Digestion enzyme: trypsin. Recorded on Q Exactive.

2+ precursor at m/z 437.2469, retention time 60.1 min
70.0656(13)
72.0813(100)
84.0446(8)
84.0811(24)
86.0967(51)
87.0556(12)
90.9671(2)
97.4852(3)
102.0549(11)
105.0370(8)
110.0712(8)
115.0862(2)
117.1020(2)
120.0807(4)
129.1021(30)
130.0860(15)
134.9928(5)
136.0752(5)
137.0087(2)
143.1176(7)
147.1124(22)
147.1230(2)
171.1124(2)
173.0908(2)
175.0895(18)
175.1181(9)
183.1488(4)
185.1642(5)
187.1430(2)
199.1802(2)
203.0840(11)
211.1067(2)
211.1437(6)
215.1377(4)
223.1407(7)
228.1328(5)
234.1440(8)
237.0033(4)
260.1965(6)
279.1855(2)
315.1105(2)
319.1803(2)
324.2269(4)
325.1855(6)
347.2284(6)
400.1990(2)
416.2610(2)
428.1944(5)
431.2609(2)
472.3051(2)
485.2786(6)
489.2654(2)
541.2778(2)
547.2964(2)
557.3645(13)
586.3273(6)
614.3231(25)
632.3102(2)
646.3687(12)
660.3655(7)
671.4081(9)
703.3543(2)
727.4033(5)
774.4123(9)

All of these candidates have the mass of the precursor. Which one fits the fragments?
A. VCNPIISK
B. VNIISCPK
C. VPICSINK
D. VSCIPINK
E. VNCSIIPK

A, that is, VCNPIISK.

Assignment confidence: 99%
Labelled peaks: y1 = 147.1124 | y2 = 234.1440 | y3 = 347.2284 | y5 = 557.3645 | y5^2+ = 279.1855 | y6 = 671.4081 | y7 = 774.4123 | b2 = 203.0840 | y1-18 = 129.1021 | y1-17 = 130.0860 | a2 = 175.0895 | internal-PI-28 = 183.1488 | internal-PI = 211.1437 | internal-CNP = 315.1105 | internal-PII = 324.2269 | internal-NPI = 325.1855 | internal-CNPI = 428.1944 | Imm-P = 70.0656 | Imm-V = 72.0813 | Imm-K-17 = 84.0811 | Imm-L/I = 86.0967 | Imm-N = 87.0556